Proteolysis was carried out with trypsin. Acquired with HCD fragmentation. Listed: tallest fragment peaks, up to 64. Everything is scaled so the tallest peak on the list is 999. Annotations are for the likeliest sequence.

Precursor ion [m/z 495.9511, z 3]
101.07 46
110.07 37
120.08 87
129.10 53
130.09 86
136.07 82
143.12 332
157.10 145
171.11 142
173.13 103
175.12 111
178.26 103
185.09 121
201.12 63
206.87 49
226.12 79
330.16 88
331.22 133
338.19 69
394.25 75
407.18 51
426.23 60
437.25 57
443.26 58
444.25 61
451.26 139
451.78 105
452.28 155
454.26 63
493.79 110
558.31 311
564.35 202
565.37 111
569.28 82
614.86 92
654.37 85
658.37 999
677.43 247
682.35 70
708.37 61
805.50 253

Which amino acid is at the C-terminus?
Arginine, written R.

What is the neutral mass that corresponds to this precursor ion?
Neutral mass = 3 × (m/z − 1.00728) = 1484.831 Da.

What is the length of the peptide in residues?
Peptide length = 13 residues.

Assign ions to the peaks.
175.12 [y1], 331.22 [y2], 437.25 [y7++], 493.79 [y8++], 558.31 [y9++], 614.86 [y10++], 658.37 [y11++], 171.11 [b2], 143.12 [a2]

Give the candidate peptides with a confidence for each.
1. AVSLEIVNITDRR - 0.99
Likely interfering peptide: SPQLLIYR, charge 2, m/z 495.29; its peaks: 185.09 [b2], 426.23 [b4], 451.26 [y3], 564.35 [y4], 805.50 [y6]